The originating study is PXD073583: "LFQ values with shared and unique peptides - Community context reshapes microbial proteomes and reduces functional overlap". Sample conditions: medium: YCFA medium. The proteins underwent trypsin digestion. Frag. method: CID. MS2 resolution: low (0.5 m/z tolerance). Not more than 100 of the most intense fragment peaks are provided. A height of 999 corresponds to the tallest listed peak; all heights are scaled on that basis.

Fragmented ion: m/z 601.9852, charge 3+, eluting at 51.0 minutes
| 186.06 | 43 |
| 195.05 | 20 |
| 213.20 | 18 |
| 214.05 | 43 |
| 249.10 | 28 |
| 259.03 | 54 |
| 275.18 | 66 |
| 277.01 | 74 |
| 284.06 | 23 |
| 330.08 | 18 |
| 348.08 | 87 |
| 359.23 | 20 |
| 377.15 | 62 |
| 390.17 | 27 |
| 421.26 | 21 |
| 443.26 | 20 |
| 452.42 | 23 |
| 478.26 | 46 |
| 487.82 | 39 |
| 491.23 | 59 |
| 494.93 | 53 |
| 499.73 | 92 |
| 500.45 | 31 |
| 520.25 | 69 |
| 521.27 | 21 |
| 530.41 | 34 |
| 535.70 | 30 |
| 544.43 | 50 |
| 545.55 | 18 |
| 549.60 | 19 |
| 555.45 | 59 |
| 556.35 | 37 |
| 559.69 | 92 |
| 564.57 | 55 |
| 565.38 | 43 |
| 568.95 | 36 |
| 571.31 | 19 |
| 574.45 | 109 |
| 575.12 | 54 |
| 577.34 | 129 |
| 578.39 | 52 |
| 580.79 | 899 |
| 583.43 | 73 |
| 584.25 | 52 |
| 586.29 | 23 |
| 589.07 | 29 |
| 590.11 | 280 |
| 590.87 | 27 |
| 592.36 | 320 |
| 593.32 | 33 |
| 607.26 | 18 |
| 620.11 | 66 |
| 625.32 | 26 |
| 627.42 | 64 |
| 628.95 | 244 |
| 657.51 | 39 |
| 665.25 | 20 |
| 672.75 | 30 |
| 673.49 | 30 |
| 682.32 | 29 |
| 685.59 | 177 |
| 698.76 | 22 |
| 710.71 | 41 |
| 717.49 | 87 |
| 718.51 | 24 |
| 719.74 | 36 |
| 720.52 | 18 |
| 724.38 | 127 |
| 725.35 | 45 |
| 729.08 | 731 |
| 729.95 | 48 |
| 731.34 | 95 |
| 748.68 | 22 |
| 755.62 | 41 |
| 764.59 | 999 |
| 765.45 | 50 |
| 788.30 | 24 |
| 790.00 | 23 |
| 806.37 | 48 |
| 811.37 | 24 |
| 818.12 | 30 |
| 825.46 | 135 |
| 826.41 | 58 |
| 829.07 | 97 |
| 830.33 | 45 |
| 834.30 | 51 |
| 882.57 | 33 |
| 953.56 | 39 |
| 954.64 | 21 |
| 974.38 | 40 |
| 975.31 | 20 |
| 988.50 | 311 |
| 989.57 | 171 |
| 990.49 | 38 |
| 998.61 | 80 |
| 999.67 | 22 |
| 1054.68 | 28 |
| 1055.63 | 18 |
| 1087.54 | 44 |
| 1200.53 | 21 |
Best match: M(+15.99)EASLEEPAILITDKK, confident, 99%
Modified residues: oxidation on M1 | Calculated mass: 1802.9336 Da | Share of listed intensity explained: 39% | Order not fixed by the main ion series: P8-A9
Assignments: 275.18: y2+ +KK | 390.17: y3+ +D | 491.23: y4+ +T | 717.49: y6+ +LI | 998.61: y9+ +PAI | 499.73: y9++ | 628.95: y11++ +EE | 685.59: y12++ +L | 729.08: y13++ +S | 764.59: y14++ +A | 829.07: y15++ +E | 277.01: b2+ +M(+15.99)E | 348.08: b3+ +A | 806.37: b7+ | 974.38: b9+ +PA | 1087.54: b10+ +I | 1200.53: b11+ +L | 586.29: y5-H2O+ | 259.03: b2-H2O+ | 788.30: b7-H2O+ | 249.10: a2+ | 718.51: y6+ iso1 | 975.31: b9+ iso1 | 999.67: y9+ iso1